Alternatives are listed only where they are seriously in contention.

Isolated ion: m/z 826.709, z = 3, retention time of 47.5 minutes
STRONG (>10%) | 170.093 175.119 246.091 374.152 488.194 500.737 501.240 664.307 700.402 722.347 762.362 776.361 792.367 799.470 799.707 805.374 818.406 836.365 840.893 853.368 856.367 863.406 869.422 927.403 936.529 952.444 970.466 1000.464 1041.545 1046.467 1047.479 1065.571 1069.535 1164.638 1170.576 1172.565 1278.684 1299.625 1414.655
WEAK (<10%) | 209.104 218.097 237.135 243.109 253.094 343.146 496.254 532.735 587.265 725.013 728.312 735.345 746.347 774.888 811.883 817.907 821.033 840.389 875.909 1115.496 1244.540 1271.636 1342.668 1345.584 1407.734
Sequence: (ac)-AEPRPEFTVTEDHAGAYGM(ox)GER, probability 0.99
Modified residues: acetylation on the N-terminus and oxidation on M19
Formula: C105H156N30O38S
Calculated monoisotopic mass: 2477.0918 Da
Explained intensity: 58%
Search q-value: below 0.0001
Residues whose order the peaks leave open: A1-R4, P5-E6, Y17-E21
Fragment assignments: 175.119 is y1, 728.312 is y6, 856.367 is y8, 927.403 is y9, 532.735 is y10^2+, 496.254 is b4, 722.347 is b6, 869.422 is b7, 970.466 is b8, 1069.535 is b9, 1170.576 is b10, 1299.625 is b11, 1414.655 is b12, 776.361 is b13^2+, 811.883 is b14^2+, 840.389 is b15^2+, 875.909 is b16^2+, 501.240 is y5-CH4SO, 664.307 is y6-CH4SO, 735.345 is y7-CH4SO, 792.367 is y8-CH4SO, 863.406 is y9-CH4SO, 1000.464 is y10-CH4SO, 500.737 is y10-CH4SO^2+, 1115.496 is y11-CH4SO, 1244.540 is y12-CH4SO, 1345.584 is y13-CH4SO, 1041.545 is a9, 1271.636 is a11, 805.374 is parent-CH4SO^3+, 821.033 is parent-NH3^3+, 840.893 is b15^2+ 13C

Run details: The sample analysed here came from Zalophus californianus. Sample details: material: cerebrospinal fluid; setting: stranded animals in rehabilitation, collected post-mortem. Cleaved with trypsin. Instrument for these spectra: Orbitrap Fusion Lumos.